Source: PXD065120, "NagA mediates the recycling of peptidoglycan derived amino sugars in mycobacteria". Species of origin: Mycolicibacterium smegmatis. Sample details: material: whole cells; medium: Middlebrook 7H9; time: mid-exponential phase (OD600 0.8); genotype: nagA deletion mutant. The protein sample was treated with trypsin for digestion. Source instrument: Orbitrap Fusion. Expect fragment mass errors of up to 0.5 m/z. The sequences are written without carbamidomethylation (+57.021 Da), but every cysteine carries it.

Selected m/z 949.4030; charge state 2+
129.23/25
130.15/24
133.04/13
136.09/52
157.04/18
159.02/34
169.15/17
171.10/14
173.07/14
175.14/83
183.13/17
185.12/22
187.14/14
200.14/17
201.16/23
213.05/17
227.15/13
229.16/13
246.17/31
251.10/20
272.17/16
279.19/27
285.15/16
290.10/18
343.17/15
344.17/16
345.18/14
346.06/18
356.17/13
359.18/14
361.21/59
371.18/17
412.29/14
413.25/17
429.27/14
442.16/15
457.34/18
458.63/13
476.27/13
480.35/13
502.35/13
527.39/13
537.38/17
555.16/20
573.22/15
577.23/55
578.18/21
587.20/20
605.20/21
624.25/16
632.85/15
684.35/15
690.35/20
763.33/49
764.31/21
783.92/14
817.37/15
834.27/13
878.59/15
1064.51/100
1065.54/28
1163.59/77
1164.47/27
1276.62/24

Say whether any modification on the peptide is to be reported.
The answer is no.

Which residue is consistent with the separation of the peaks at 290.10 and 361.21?
Gap: 71.11 | Match: alanine (A) | Residue mass: 71.04

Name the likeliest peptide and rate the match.
1. YDGDGNLVDWWTDADR, probability 99%

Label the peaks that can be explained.
1064.51 -> y8; 175.14 -> y1; 1163.59 -> y9; 361.21 -> y3; 577.23 -> y5; 763.33 -> y6; 159.02 -> immonium W; 1065.54 -> y8 M+1; 279.19 -> b2; 1164.47 -> y9 M+1; 1276.62 -> y10; 605.20 -> b6-17; 764.31 -> y6 M+1; 578.18 -> y5 M+1; 251.10 -> a2; 157.04 -> y1-18; 290.10 -> y2; 272.17 -> y2-18; 344.17 -> y3-17; 343.17 -> y3-18; 817.37 -> b8-17; 476.27 -> y4; 834.27 -> b8